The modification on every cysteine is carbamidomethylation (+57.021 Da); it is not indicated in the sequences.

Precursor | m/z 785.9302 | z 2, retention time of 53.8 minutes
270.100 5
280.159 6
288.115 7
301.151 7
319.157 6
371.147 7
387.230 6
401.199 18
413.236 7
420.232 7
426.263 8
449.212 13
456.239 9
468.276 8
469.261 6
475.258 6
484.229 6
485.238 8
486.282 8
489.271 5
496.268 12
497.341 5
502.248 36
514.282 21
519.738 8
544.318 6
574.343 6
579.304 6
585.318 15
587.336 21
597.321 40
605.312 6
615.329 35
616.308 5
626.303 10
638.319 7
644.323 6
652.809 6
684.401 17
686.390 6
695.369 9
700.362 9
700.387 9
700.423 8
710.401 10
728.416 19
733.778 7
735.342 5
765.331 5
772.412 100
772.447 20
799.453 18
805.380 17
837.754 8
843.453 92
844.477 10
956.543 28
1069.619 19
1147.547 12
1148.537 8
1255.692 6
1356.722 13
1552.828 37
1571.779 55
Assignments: {"y3": 319.157, "y5": 489.271, "y8": 772.412, "y9": 843.453, "y10": 956.543, "y11": 1069.619, "y13": 1255.692, "y14": 1356.722, "b5": 502.248, "b6": 615.329, "b7": 728.416, "b8": 799.453, "y3-H2O": 301.151, "y4-NH3": 401.199, "b6-H2O": 597.321, "b7-H2O": 710.401, "a6": 587.336, "a7": 700.423, "TGE internal": 288.115, "GELI internal": 413.236}
Best match: TLTGELIAPSVAVGDK 0.99
Mods: none; Elemental formula: C69H119N17O24; Theoretical neutral mass: 1569.8614 Da; Mass error: -9.9 ppm; Explained intensity: 52%; Bonds covered: 8 of 15; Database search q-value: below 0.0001; Measured neutral mass: 1569.846 Da

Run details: Protease used: trypsin.